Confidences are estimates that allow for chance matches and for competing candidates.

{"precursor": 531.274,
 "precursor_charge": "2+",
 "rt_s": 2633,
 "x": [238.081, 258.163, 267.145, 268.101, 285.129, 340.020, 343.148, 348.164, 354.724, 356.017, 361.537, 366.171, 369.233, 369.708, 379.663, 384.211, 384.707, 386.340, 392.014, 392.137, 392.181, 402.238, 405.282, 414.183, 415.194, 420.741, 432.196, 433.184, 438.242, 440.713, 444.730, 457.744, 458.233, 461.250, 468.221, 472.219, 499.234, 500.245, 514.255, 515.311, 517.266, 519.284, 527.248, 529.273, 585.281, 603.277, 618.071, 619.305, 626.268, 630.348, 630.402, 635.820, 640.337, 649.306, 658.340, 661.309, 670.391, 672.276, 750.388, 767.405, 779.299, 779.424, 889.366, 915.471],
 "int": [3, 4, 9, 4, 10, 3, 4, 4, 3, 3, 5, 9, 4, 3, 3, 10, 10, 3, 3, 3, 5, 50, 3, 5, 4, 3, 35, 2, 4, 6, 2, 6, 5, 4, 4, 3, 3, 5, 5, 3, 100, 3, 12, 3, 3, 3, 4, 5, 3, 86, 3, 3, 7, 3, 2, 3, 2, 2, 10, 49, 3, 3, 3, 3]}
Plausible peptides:
  FFHIDIGGR (99%)
Modifications: none; Molecular formula: C50H72N14O12; Intensity explained: 67%; Measured neutral mass: 1060.533 Da; Termini: one end was not made by the enzyme; Residues the ladder does not order: I6-R9
Labelled peaks: 267.15: a2+; 285.13: internal-FH; 366.17: internal-HID; 384.21: y7++; 402.24: y4+; 414.18: b3-H2O+; 432.20: b3+; 457.74: y8++; 500.25: y5-NH3+; 517.27: y5+; 630.35: y6+; 750.39: y7-NH3+; 767.41: y7+

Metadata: Sample conditions: organism: Macaca fascicularis; material: sperm. Protease used: trypsin. The instrument used was timsTOF Pro.